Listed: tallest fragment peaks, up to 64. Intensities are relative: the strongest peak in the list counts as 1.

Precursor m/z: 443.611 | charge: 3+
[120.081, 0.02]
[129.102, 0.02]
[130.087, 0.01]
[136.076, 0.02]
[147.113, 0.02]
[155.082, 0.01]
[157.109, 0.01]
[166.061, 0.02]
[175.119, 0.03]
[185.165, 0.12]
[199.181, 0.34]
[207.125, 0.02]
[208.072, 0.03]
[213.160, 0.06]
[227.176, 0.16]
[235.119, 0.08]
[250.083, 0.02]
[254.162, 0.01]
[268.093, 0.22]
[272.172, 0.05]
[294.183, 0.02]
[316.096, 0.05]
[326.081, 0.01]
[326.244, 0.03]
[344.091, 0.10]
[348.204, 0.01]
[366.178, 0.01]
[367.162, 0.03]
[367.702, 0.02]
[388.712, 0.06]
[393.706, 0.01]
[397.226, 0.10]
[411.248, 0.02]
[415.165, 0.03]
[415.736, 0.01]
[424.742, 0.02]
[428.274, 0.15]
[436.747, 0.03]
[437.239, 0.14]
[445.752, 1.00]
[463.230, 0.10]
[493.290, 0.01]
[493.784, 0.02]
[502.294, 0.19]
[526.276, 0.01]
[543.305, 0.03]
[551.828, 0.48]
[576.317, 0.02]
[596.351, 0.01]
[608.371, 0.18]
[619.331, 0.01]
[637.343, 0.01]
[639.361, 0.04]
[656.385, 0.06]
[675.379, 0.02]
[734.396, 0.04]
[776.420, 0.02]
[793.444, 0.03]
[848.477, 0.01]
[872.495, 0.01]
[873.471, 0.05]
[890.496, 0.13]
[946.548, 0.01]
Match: LLVIPHLDRPR
Confidence in the match: 0.99
Modified residues: none
Formula: C61H105N19O14
Share of listed intensity explained: 82%
Neutral mass: 1327.811 Da
Matched peaks:
mz,ion
157.109,y1-H2O
175.119,y1
185.165,int. LV-CO
199.181,a2
207.125,int. PH-CO
213.160,int. LV
227.176,b2
235.119,int. PH
254.162,y2-H2O
272.172,y2
326.244,b3
348.204,int. IPH
366.178,int. HLD
388.712,y6-NH3^2+
397.226,y6^2+
411.248,y3-NH3
428.274,y3
436.747,y7-H2O^2+
437.239,y7-NH3^2+
445.752,y7^2+
463.230,int. PHLD
493.290,y8-H2O^2+
493.784,y8-NH3^2+
502.294,y8^2+
526.276,y4-NH3
543.305,y4
551.828,y9^2+
608.371,y10^2+
619.331,int. PHLDR
639.361,y5-NH3
656.385,y5
776.420,y6-NH3
793.444,y6
872.495,y7-H2O
873.471,y7-NH3
890.496,y7

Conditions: The biological source of the sample is Moorella thermoacetica ATCC 39073. Sample details: strain: ATCC 39073. enzyme=trypsin. Mass spectrometer Orbitrap Fusion Lumos, fragmentation HCD.